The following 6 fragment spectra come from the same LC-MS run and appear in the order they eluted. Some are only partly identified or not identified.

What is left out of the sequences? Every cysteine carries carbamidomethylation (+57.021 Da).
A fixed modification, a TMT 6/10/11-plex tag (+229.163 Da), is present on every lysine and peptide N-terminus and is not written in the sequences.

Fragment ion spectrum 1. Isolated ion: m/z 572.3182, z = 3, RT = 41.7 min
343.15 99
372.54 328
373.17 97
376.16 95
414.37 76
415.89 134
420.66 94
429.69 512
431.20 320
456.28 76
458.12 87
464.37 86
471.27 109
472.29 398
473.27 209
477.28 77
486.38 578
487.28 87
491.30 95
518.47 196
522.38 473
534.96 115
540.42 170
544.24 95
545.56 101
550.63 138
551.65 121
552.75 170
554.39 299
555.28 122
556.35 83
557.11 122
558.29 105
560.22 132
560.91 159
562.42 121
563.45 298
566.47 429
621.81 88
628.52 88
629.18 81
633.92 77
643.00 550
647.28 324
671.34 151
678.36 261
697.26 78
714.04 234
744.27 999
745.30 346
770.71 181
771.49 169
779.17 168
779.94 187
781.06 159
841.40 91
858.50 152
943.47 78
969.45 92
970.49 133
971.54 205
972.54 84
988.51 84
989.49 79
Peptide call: RLQGSSLPSEAANR
Confidence: high
Alternatives: n/a
Fragment ions:
y4	431.20
y5 +E	560.22
y6 +S	647.28
y7 +P	744.27
y7++	372.54
b6	858.50
b7 +L	971.54
b7++	486.38
b8++ +P	534.96
b10++ +SE	643.00
b11++ +A	678.36
b12++ +A	714.04
b6-NH3	841.40
b7-H2O++	477.28
b10-H2O++	633.92
y3-NH3 or b4++	343.15
y8++ or b6++	429.69
precursor-H2O+++	566.47
y7 13C	745.30
b7 13C	972.54

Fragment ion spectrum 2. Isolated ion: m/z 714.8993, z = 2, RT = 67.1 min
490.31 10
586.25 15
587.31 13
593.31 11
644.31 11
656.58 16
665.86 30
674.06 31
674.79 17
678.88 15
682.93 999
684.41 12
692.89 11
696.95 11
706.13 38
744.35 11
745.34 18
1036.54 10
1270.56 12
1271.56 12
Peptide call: YSLQAM[Oxidation]NK
Confidence: fairly high
Alternatives: n/a
Fragment ions:
y2 +NK	490.31
precursor-H2O++	706.13

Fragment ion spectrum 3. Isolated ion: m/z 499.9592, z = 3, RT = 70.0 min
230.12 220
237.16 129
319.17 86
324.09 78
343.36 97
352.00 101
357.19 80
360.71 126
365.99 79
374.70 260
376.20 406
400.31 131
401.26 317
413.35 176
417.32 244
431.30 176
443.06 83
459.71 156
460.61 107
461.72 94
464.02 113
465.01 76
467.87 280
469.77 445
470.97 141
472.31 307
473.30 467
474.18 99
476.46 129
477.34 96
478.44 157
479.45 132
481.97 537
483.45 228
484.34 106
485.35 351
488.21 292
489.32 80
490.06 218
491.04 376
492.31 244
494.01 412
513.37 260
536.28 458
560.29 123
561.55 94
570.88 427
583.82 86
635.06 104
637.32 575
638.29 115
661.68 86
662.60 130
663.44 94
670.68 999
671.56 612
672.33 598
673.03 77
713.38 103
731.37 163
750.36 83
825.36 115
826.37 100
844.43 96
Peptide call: RQFSITCK
Confidence: high
Alternatives: n/a
Fragment ions:
y1 +K	376.20
y2 +C	536.28
y3 +T	637.32
y4 +I	750.36
b4++	374.70
b5++ +I	431.30
b6++ +T	481.97
precursor-H2O+++	494.01
y3 13C	638.29

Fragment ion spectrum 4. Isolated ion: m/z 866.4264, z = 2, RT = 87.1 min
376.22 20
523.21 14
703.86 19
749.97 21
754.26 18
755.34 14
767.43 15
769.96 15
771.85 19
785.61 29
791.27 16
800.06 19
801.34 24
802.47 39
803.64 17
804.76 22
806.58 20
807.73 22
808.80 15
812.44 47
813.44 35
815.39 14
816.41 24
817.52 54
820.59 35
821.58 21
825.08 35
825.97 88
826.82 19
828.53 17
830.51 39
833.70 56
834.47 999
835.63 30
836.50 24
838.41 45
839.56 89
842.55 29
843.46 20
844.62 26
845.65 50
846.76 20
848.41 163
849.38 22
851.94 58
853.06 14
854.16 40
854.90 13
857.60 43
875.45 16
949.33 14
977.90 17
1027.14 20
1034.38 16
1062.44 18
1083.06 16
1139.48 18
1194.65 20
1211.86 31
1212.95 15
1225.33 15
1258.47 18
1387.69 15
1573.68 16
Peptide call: DESCNNIM[Oxidation]FK
Confidence: fairly high
Alternatives: n/a
Fragment ions:
y1 +K	376.22
b5-H2O	817.52
precursor-H2O++	857.60

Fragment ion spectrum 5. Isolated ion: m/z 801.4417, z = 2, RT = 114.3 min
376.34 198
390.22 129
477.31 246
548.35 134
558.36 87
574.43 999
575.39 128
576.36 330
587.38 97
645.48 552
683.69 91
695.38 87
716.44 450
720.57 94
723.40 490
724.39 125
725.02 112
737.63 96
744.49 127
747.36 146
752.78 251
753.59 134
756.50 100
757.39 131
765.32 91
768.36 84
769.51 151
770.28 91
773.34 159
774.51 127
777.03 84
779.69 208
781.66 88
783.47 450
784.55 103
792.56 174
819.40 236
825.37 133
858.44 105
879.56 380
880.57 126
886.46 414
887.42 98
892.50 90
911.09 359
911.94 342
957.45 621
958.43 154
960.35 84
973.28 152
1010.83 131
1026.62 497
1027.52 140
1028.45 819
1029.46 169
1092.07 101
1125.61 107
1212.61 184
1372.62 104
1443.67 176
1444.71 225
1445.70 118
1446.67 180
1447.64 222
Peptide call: CSVFYAAPTK
Confidence: high
Alternatives: n/a
Fragment ions:
y1 +K	376.34
y3 +PT	574.43
y4 +A	645.48
y5 +A	716.44
y6 +Y	879.56
y7 +F	1026.62
y9 +SV	1212.61
b1 +C	390.22
b3 +SV	576.36
b4 +F	723.40
b5 +Y	886.46
b6 +A	957.45
b7 +A	1028.45
b3-H2O	558.36
a3	548.35
a4	695.38
a5	858.44
b2 or y2	477.31
b8 or y8	1125.61
precursor-H2O++	792.56
y3 13C	575.39
b4 13C	724.39
y6 13C	880.57
b5 13C	887.42
b6 13C	958.43
y7 13C	1027.52
b7 13C	1029.46

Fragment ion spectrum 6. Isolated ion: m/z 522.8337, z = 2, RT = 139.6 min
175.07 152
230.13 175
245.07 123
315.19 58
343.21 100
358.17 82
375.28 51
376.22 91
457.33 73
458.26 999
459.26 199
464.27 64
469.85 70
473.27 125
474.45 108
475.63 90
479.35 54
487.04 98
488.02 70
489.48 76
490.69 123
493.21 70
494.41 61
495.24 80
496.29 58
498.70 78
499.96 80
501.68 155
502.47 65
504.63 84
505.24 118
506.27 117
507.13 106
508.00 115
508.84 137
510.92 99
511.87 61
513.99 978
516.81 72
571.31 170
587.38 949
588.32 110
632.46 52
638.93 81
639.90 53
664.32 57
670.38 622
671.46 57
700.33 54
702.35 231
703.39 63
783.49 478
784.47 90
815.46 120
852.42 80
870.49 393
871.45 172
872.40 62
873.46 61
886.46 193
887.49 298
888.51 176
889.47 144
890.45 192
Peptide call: LDLVISR
Confidence: medium
Alternatives: LDLVLSR (very low)
Mass alone cannot separate the I and L versions.
Fragment ions, taking the likeliest candidate:
y1 +R	175.07
y3 +IS	375.28
y5 +LV	587.38
y6 +D	702.35
b1 +L	343.21
b2 +D	458.26
b3 +L	571.31
b4 +V	670.38
b5 +I	783.49
b6 +S	870.49
y2-NH3	245.07
y3-NH3	358.17
y4-NH3	457.33
b6-H2O	852.42
a1	315.19
precursor-H2O++	513.99
b2 13C	459.26
y5 13C	588.32
b4 13C	671.46
y6 13C	703.39
b5 13C	784.47
b6 13C	871.45

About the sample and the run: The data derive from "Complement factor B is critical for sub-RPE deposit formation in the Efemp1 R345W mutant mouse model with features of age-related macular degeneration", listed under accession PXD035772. Source species: Mus musculus. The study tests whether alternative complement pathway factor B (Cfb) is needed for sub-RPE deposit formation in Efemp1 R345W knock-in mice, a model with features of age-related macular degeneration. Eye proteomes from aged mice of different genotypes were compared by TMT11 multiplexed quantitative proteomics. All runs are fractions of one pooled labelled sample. The sample was digested using trypsin. Fragment spectra were generated by CID and measured on Orbitrap Fusion Lumos. Fragments were measured at unit resolution, so match them within 0.5 m/z.